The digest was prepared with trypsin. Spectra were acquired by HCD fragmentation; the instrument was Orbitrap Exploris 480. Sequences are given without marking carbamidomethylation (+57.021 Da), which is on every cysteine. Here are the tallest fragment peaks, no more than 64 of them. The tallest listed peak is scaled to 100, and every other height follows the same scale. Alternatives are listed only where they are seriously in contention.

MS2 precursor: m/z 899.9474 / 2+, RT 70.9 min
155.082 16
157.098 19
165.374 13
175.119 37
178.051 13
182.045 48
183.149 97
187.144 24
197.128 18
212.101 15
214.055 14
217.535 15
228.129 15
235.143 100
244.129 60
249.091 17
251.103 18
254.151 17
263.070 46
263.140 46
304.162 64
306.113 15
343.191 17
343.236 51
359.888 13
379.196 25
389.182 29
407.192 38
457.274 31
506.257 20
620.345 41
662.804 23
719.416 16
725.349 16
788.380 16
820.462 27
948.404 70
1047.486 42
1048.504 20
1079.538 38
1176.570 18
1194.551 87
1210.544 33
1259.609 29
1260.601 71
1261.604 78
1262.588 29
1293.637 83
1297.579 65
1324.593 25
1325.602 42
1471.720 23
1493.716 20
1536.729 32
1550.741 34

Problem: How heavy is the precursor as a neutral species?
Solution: Evaluating 2 × (m/z − 1.00728) gives 1797.880 Da.

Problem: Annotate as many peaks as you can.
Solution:
y3	343.236
y4	457.274
y5	620.345
y6	719.416
y7	820.462
y10	1079.538
y11	1194.551
y12	1293.637
y15	1536.729
b2	263.140
b4	407.192
b5	506.257
y11-H2O	1176.570
b4-H2O	389.182
b13-H2O	1324.593
b13-NH3	1325.602
a2	235.143
a4	379.196
SGV internal	244.129

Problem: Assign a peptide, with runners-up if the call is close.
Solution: {"VYSGVVN[Deamidated]SGDTVYNPVK": "99%"}

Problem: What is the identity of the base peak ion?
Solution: At m/z 235.143 the ion is a2, which denotes the first 2 residues (VY), charge 1+, minus CO.